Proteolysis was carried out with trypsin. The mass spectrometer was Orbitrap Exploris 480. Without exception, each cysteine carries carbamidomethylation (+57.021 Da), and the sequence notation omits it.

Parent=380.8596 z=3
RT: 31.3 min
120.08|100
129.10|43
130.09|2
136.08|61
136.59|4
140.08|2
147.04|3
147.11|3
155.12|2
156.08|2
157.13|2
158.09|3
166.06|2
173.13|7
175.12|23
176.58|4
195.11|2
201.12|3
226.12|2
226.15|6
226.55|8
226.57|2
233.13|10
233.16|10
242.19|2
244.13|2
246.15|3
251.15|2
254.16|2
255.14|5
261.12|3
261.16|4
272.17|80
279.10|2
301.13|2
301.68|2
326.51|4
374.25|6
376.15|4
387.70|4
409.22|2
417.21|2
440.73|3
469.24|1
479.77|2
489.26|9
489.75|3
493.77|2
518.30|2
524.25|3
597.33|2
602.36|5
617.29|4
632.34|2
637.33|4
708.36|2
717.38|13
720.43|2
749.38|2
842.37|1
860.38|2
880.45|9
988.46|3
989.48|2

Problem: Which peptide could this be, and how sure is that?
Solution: YPYDLN(deam)KAR
Chance of being right: 0.98
Competing matches: none

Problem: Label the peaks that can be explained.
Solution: immonium Y at 136.08, y1 at 175.12, y6 at 717.38, a2 at 233.13, y7 at 880.45, y3 at 374.25, y5 at 602.36, y8+++ at 326.51, int(PYD) at 376.15, y7++ at 440.73, y1-NH3 at 158.09, b2 at 261.12, y2 at 246.15, y5++ at 301.68